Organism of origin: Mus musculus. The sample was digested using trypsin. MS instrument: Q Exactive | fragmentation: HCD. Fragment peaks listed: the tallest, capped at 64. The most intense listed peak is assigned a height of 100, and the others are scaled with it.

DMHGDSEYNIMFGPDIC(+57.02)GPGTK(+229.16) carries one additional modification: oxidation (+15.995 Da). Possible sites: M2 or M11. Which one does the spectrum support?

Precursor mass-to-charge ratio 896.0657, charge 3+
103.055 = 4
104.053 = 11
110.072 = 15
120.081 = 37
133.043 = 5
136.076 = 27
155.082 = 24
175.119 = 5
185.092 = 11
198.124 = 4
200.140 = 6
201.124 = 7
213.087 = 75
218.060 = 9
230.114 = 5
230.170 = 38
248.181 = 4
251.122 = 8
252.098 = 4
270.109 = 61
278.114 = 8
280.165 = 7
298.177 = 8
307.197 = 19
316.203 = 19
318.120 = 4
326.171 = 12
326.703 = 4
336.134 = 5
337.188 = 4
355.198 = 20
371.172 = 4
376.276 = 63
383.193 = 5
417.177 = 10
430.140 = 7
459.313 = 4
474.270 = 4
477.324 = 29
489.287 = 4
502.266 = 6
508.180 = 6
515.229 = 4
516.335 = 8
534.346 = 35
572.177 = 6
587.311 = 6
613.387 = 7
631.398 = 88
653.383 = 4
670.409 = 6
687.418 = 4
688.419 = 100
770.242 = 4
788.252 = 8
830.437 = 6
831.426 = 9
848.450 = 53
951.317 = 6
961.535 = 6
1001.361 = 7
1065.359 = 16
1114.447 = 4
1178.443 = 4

M2 is the site: DM(+15.99)HGDSEYNIMFGPDIC(+57.02)GPGTK(+229.16). A fit to b7 at 788.252, b8 at 951.317 and b9 at 1065.359 is obtained with M2 and not with M11.

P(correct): 90%
Not ruled out: DMH(+15.99)GDSEYNIMFGPDIC(+57.02)GPGTK(+229.16) (10%)
Fragment matches (best match): 104.053 = M immonium; 110.072 = H immonium; 120.081 = F immonium; 133.043 = C(cam) immonium; 136.076 = Y immonium; 155.082 = internal GP; 185.092 = internal PD-CO; 213.087 = internal PD; 218.060 = internal C(+57.02)G; 230.170 = cleaved tag; 270.109 = internal GPD; 278.114 = internal YN; 307.197 = y4-H2O^2+; 316.203 = y4^2+; 326.171 = internal PDI; 376.276 = y1; 383.193 = internal GPDI; 417.177 = internal FGPD; 459.313 = y2-H2O; 477.324 = y2; 508.180 = b5-CH4SO; 516.335 = y3-H2O; 534.346 = y3; 572.177 = b5; 587.311 = y9^2+; 613.387 = y4-H2O; 631.398 = y4; 670.409 = y5-H2O; 688.419 = y5; 770.242 = b7-H2O; 788.252 = b7; 830.437 = y6-H2O; 831.426 = y6-NH3; 848.450 = y6; 951.317 = b8; 961.535 = y7; 1001.361 = b9-CH4SO; 1065.359 = b9; 1114.447 = b10-CH4SO; 1178.443 = b10